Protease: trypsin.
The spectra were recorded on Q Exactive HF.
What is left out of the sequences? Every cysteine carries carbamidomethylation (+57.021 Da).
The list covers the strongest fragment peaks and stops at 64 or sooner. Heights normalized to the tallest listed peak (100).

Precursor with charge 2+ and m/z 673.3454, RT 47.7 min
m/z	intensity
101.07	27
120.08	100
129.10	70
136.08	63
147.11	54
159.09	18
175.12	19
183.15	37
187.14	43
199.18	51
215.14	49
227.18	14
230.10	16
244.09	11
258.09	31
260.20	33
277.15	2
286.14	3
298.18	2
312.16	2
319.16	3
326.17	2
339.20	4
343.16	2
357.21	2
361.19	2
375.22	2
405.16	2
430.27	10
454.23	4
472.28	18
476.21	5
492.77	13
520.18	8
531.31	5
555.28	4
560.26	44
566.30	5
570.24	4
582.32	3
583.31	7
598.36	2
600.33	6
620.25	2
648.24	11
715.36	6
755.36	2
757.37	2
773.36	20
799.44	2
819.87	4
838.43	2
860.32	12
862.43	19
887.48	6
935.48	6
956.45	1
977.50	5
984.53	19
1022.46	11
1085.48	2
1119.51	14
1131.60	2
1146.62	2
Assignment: IIPCFDQPDLK
Estimated confidence: very strong, 99%
Other possibilities: n/a
Mods: only the fixed ones
Error: +1.1 ppm
Share of listed intensity explained: 59%
Bond coverage: 9 of 10
Order taken from the database: none
Peak labels:
y1 +K: 147.11
y2 +L: 260.20
y3 +D: 375.22
y4 +P: 472.28
y5 +Q: 600.33
y6 +D: 715.36
y7 +F: 862.43
y8 +C: 1022.46
y9 +P: 1119.51
y9²⁺: 560.26
b2 +II: 227.18
y1-H2O: 129.10
y3-H2O: 357.21
y5-H2O: 582.32
y5-NH3: 583.31
a2: 199.18
internal-PC-CO: 230.10
internal-DQ: 244.09
internal-PC: 258.09
internal-PDL: 326.17
internal-PCF: 405.16
internal-QPDL: 454.23
internal-PCFD: 520.18
internal-PCFDQ: 648.24
immonium Q: 101.07
immonium F: 120.08